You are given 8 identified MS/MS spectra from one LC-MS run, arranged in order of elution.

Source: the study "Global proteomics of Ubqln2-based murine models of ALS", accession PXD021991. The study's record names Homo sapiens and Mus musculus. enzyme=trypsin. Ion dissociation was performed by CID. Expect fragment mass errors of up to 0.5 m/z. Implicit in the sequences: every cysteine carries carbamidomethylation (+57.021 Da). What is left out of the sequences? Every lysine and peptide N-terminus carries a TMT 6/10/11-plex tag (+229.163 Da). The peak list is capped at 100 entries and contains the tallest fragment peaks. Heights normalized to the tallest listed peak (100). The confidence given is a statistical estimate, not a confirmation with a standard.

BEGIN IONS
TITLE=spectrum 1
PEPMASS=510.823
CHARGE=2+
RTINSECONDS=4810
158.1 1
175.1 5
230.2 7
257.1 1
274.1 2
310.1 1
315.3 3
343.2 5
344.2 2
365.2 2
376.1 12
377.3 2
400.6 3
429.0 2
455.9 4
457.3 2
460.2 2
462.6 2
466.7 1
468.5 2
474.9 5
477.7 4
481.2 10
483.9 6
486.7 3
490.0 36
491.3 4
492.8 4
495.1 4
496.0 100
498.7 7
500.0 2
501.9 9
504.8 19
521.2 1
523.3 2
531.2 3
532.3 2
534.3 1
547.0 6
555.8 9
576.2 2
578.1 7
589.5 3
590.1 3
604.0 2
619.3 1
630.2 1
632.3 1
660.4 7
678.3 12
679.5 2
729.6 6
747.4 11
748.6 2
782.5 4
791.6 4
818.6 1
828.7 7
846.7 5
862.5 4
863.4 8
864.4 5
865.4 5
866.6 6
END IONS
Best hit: LFGLSVR (confidence 98%)
Backbone bonds with an ion: 4 of 6; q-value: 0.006; Measured neutral mass: 1019.631 Da
Identified fragments:
mz,ion
175.1,y1
315.3,a1
343.2,b1
457.3,y4-NH3
501.9,prec-H2O++
531.2,y5
678.3,y6
679.5,y6 M+1
747.4,b5
748.6,b5 M+1

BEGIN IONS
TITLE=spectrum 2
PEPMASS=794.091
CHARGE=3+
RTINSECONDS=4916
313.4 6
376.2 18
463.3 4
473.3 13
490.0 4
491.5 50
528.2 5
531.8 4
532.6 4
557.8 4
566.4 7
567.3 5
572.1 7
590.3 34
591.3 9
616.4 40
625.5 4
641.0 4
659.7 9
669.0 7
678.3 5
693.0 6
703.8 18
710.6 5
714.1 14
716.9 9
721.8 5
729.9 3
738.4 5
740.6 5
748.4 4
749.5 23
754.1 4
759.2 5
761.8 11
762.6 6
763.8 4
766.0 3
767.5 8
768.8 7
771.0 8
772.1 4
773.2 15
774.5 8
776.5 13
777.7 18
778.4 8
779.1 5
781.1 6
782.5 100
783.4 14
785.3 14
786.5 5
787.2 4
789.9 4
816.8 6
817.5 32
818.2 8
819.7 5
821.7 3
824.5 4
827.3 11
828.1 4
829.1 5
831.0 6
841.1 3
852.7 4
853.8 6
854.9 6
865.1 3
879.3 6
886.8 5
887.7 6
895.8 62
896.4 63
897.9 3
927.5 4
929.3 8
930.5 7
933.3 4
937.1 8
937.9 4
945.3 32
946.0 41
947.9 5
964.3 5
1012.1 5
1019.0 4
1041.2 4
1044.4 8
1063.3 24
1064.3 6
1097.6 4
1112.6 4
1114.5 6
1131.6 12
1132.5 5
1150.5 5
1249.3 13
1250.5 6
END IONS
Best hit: SSESQTDVSVSNLNLVDK (confidence 99%)
Backbone bonds with an ion: 10 of 17; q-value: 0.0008; Measured neutral mass: 2379.251 Da
Identified fragments:
mz,ion
376.2,y1
473.3,y2-H2O
491.5,y2
590.3,y3
591.3,y3 M+1
659.7,y10++ or b11-H2O++
716.9,b12-H2O++
748.4,b5
782.5,b13++
817.5,y5
896.4,b15++
946.0,b16++
964.3,b7
1044.4,y7
1063.3,b8
1064.3,b8 M+1
1131.6,y8
1150.5,b9
1249.3,b10
1250.5,b10 M+1

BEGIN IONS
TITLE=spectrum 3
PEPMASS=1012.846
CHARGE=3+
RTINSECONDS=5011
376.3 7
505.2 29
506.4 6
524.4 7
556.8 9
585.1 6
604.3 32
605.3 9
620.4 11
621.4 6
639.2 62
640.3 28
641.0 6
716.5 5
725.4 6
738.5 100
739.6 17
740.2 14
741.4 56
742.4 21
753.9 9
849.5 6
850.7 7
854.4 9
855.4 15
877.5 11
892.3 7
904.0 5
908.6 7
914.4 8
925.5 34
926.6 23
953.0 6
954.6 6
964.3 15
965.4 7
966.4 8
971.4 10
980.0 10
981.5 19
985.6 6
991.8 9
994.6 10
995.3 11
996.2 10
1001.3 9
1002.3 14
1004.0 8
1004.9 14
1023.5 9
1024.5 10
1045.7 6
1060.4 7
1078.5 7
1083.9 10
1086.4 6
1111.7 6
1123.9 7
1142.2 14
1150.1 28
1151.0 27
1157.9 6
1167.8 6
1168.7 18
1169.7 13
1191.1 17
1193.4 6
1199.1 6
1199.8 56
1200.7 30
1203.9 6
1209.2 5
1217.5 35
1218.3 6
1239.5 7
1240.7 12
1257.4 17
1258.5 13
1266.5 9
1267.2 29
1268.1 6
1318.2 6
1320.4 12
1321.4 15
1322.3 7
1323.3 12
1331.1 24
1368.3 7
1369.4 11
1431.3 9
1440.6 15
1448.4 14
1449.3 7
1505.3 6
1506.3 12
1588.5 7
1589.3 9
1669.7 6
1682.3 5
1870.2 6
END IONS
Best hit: YMDVPENNQQGYEAGSVALHVEK (confidence 99%)
Backbone bonds with an ion: 16 of 22; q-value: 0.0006; Species: Mus musculus; Measured neutral mass: 3035.516 Da
Identified fragments:
mz,ion
376.3,y1
505.2,y2
604.3,y3
605.3,y3 M+1
620.4,y10++
639.2,b3
640.3,b3 M+1
738.5,b4
739.6,b4 M+1
741.4,y4
742.4,y4 M+1
854.4,y5
925.5,y6
926.6,y6 M+1
954.6,b15-H2O++
964.3,b6
965.4,b6 M+1
980.0,y16++
1024.5,y7
1060.4,b7-H2O
1078.5,b7
1111.7,y8
1150.1,y19++
1168.7,y9
1169.7,y9 M+1
1199.8,y20++
1217.5,b20++
1239.5,y10
1257.4,y21++ or b21-H2O++
1266.5,b21++
1320.4,b9
1331.1,b22++
1448.4,b10
1449.3,b10 M+1

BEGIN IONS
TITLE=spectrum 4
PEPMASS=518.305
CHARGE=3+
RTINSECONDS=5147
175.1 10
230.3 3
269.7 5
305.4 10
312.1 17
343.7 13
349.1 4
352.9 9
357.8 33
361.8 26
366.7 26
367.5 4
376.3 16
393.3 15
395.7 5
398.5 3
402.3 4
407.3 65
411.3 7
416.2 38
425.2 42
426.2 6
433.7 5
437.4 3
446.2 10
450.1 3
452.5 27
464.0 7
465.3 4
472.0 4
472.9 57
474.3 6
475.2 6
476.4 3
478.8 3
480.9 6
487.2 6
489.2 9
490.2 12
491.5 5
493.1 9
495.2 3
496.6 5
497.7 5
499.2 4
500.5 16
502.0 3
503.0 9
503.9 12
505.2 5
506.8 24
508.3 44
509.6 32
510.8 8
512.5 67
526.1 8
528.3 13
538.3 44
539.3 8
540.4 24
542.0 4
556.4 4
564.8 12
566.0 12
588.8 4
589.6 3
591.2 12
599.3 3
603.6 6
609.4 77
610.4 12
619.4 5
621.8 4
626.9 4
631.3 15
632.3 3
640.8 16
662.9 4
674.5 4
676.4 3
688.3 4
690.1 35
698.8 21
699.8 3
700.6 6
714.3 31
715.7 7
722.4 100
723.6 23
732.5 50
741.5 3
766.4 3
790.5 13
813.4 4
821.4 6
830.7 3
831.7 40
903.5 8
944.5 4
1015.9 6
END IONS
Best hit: TDANTVLALIHR (confidence 99%)
Backbone bonds with an ion: 9 of 11; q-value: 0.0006; Species: Mus musculus; Measured neutral mass: 1551.893 Da
Identified fragments:
mz,ion
175.1,y1
305.4,y5++
312.1,y2
361.8,y6++
366.7,b5++
411.3,y7++
416.2,b6++
425.2,y3
426.2,y3 M+1
446.2,b2
472.9,b7++
489.2,a3
508.3,b8++
512.5,prec-H2O+++
538.3,y4
539.3,y4 M+1
564.8,b9++
591.2,y5-H2O
609.4,y5
610.4,y5 M+1
631.3,b4
632.3,b4 M+1
690.1,b11++
714.3,b5-H2O
722.4,y6
723.6,y6 M+1
813.4,b6-H2O
821.4,y7
944.5,b7

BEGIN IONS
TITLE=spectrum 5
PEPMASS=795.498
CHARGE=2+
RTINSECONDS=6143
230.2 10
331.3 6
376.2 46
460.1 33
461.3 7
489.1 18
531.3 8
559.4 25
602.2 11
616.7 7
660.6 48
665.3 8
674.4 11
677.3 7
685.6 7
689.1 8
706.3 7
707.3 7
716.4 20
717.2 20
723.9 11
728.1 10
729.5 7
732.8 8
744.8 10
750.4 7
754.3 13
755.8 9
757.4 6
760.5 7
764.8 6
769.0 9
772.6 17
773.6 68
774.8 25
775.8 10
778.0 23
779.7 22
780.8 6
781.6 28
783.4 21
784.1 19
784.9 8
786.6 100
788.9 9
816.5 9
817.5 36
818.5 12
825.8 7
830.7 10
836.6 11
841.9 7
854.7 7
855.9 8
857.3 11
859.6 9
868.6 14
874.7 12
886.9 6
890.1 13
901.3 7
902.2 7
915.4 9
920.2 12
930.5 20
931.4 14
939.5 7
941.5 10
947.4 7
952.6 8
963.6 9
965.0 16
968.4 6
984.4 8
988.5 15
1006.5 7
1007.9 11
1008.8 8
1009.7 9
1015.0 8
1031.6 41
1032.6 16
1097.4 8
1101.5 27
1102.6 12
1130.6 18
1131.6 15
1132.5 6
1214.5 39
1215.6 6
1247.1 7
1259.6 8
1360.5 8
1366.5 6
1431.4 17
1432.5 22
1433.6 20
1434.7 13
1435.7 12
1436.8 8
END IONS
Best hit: TEVTITNLIK (confidence 99%)
Backbone bonds with an ion: 9 of 9; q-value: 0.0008; Species: Mus musculus; Measured neutral mass: 1588.981 Da
Identified fragments:
mz,ion
331.3,b1
376.2,y1
460.1,b2
531.3,a3
602.2,y3
716.4,y4
786.6,prec-H2O++
817.5,y5
818.5,y5 M+1
930.5,y6
931.4,y6 M+1
988.5,b7
1031.6,y7
1032.6,y7 M+1
1101.5,b8
1102.6,b8 M+1
1130.6,y8
1131.6,y8 M+1
1214.5,b9
1215.6,b9 M+1
1259.6,y9

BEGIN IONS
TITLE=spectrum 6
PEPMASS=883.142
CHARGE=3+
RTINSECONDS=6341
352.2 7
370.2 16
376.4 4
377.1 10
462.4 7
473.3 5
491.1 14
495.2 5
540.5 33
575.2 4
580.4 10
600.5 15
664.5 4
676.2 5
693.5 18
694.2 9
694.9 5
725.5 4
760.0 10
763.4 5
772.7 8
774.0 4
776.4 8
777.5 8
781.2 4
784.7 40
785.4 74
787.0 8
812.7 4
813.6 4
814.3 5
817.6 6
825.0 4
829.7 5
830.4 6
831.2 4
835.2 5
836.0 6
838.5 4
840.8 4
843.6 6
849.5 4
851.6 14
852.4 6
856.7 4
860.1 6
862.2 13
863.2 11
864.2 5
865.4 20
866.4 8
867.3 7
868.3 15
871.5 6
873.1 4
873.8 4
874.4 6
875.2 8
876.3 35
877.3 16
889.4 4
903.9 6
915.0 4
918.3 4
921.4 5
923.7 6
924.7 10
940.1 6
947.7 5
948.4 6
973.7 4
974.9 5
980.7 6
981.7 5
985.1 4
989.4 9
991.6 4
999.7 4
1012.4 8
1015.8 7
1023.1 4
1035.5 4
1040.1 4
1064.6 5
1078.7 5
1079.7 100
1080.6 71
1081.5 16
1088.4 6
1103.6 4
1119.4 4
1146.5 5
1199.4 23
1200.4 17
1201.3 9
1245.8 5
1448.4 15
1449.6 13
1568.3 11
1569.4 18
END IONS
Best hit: IPNQALGGVPGSQPLLPSGM[+15.9949]DPTR (confidence 90%)
Backbone bonds with an ion: 5 of 23; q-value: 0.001; Measured neutral mass: 2646.404 Da
Identified fragments:
mz,ion
377.1,b5++
540.5,b9++
600.5,y11++
784.7,y15++
876.3,y8
877.3,y8 M+1
989.4,y9
1079.7,b9
1199.4,y11
1200.4,y11 M+1
1448.4,b13

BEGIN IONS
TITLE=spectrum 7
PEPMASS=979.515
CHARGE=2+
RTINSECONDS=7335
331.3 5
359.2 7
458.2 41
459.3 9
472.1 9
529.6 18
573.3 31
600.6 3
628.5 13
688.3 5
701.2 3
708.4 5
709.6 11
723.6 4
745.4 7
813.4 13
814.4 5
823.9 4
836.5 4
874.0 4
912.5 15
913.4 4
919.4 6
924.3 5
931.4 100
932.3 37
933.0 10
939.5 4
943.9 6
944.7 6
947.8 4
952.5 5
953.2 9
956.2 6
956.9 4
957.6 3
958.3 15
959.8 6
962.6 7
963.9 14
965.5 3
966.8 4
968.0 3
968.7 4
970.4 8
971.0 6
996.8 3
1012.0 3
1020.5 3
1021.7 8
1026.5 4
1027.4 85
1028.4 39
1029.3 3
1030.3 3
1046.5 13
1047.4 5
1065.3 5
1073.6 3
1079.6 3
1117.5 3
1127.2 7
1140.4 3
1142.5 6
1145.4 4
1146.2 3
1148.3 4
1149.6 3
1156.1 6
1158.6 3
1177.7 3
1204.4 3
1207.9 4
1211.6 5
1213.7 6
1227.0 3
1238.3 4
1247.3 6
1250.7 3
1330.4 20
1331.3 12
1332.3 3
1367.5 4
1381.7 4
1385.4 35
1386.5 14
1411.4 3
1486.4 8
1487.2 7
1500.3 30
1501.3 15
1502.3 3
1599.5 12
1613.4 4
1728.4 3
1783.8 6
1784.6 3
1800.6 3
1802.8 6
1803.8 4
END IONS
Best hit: ELGVGQVDWGDDLGLR (confidence 99%)
Backbone bonds with an ion: 11 of 15; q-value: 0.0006; Species: Mus musculus; Measured neutral mass: 1957.015 Da
Identified fragments:
mz,ion
331.3,a1
359.2,b1
458.2,y4
459.3,y4 M+1
472.1,b2
573.3,y5
628.5,b4
688.3,y6
745.4,y7
813.4,b6
814.4,b6 M+1
912.5,b7
931.4,y8
932.3,y8 M+1
970.4,prec-H2O++
1027.4,b8
1028.4,b8 M+1
1046.5,y9
1047.4,y9 M+1
1145.4,y10
1213.7,b9
1330.4,y12
1331.3,y12 M+1
1367.5,b11-H2O
1385.4,b11
1386.5,b11 M+1
1599.5,y15
1783.8,b15
1784.6,b15 M+1

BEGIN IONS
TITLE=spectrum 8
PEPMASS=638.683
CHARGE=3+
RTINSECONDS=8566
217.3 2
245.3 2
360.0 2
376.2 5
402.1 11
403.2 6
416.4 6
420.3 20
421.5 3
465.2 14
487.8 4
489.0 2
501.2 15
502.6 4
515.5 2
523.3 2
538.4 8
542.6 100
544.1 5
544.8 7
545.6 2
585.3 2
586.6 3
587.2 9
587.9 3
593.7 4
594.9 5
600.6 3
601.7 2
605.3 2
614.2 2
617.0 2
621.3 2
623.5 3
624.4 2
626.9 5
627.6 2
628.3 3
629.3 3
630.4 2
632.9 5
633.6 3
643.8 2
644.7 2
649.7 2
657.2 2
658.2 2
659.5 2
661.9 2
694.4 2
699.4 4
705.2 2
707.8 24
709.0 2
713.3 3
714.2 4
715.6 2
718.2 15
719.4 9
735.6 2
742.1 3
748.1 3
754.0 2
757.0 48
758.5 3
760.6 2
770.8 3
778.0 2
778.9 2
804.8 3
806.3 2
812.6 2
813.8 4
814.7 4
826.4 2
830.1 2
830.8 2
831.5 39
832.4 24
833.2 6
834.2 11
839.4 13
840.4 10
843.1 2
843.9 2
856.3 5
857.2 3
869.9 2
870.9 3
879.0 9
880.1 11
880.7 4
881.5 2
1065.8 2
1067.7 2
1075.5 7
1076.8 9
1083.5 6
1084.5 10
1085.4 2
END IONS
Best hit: YPDLLPFPQIPNDR (confidence 99%)
Backbone bonds with an ion: 5 of 13; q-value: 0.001; Measured neutral mass: 1913.027 Da
Identified fragments:
mz,ion
420.3,y7++
501.2,y4
542.6,y9++
587.2,b3-H2O
605.3,b3
707.8,b10++
718.2,b4
831.5,b5
832.4,b5 M+1
839.4,y7
1075.5,b7
1083.5,y9